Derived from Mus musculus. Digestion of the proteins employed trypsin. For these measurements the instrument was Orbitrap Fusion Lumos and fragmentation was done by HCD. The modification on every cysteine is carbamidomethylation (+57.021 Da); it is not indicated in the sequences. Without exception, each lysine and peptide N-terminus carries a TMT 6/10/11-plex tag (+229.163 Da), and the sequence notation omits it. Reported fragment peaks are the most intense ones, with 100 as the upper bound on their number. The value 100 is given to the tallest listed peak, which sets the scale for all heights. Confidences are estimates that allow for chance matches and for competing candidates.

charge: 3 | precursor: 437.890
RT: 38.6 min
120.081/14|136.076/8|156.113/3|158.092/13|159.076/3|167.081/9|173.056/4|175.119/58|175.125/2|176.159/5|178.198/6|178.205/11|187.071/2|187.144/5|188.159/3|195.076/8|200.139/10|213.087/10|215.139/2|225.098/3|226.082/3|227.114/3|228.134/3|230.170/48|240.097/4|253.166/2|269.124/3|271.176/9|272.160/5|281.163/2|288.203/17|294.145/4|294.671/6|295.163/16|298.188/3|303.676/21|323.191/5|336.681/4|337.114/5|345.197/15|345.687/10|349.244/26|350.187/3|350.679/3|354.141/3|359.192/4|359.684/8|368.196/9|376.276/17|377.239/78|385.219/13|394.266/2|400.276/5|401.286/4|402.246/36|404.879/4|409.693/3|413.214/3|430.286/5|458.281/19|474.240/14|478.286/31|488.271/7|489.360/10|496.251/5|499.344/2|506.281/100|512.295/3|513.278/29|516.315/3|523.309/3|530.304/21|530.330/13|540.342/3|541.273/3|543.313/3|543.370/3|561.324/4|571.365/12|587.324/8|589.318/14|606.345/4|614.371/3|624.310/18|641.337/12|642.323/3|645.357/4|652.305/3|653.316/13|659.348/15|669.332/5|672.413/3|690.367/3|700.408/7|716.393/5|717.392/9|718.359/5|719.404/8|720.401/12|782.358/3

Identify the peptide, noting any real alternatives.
{"FEM(ox)EQNLR": "high"}

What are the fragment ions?
175.12 [y1]; 288.20 [y2]; 402.25 [y3]; 530.30 [y4]; 659.35 [y5]; 377.24 [b1]; 506.28 [b2]; 653.32 [b3]; 782.36 [b4]; 158.09 [y1-NH3]; 271.18 [y2-NH3]; 385.22 [y3-NH3]; 512.30 [y4-H2O]; 513.28 [y4-NH3]; 641.34 [y5-H2O]; 642.32 [y5-NH3]; 488.27 [b2-H2O]; 589.32 [b3-CH4SO]; 718.36 [b4-CH4SO]; 349.24 [a1]; 478.29 [a2]; 200.14 [int(NL-CO)]; 228.13 [int(NL)]; 120.08 [imm. F]; 230.17 [intact tag]

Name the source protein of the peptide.
Keratin, type I cytoskeletal 9 (KRT9, P35527, Homo sapiens), residues 243 to 250.

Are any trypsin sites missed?
There are none.

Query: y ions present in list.
y1, y2, y3, y4 and y5.

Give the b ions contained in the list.
b1, b2, b3 and b4.